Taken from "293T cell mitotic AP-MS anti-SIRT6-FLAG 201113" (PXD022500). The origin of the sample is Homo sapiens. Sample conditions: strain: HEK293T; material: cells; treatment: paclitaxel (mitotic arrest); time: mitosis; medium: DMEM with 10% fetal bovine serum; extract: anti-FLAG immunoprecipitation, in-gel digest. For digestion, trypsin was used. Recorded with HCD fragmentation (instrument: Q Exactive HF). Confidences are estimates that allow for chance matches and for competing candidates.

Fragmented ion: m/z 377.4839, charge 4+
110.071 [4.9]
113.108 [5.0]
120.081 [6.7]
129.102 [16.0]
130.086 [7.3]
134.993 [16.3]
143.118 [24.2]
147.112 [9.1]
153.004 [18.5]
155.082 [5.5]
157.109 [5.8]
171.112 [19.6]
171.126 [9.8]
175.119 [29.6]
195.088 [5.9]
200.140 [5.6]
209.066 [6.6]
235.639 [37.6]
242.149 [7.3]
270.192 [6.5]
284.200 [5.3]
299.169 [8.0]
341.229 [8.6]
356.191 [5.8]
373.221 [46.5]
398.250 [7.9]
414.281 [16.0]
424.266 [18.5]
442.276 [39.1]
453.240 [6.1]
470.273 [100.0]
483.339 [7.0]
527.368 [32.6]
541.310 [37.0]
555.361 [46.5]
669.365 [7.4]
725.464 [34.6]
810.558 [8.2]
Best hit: RLATLLGLQAPPTR
How sure: 99%
Next best: n/a
Mass error: +1.5 ppm | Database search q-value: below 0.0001 | Source protein: Eukaryotic translation initiation factor 3 subunit A (EIF3A, Q14152) | Taxon: Homo sapiens
Fragment assignments: 143.118 internal-LG-CO, 157.109 y1-H2O, 171.112 internal-LG, 175.119 y1, 235.639 y4^2, 242.149 internal-LQ, 270.192 b2, 299.169 internal-GLQ, 341.229 b3, 356.191 y3-NH3, 373.221 y3, 414.281 a4, 424.266 b4-H2O, 442.276 b4, 453.240 y4-NH3, 470.273 y4, 527.368 a5, 541.310 y5, 555.361 b5, 669.365 y6, 725.464 b7